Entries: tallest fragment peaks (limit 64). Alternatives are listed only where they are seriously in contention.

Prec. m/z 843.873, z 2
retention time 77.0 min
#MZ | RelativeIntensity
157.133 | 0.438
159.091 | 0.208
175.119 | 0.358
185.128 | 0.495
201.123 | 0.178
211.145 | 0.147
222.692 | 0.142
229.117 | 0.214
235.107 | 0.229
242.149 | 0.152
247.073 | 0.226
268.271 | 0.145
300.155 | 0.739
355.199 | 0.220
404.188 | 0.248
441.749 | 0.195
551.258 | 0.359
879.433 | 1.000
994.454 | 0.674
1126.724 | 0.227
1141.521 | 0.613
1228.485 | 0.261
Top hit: ALDMDFDGSAIFGGDR
Match confidence: 0.99
PTMs: none
Formula: C72H107N19O26S
Calculated mass: 1685.7355 Da
Intensity explained: 74%
Backbone bonds with an ion: 8 of 15
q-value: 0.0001
Protein: Peroxiredoxin-5, mitochondrial (MMYC01_201340, A0A175WFD1)
Protein positions: 143-158
Stretches of unproven order: A1-L2, M4-D5, G8-I11, G13-D15
Assigned peaks:
157.133: a(2)
175.119: y(1)
185.128: b(2)
201.123: internal LD-CO
229.117: internal LD
247.073: internal DM
300.155: b(3)
404.188: y(4)
551.258: y(5)
879.433: y(9)
994.454: y(10)
1141.521: y(11)

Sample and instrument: The biological material was derived from Madurella mycetomatis. Experimental condition: strain: MM55; material: mycelia; treatment: iron limitation; time: 7 days; medium: iron-deplete yeast nitrogen base with glucose and glutamine, pH 6.5; extract: SDS lysate, FASP tryptic digest. Enzymatic digestion was performed using trypsin. Fragmentation: HCD; instrument: Q Exactive.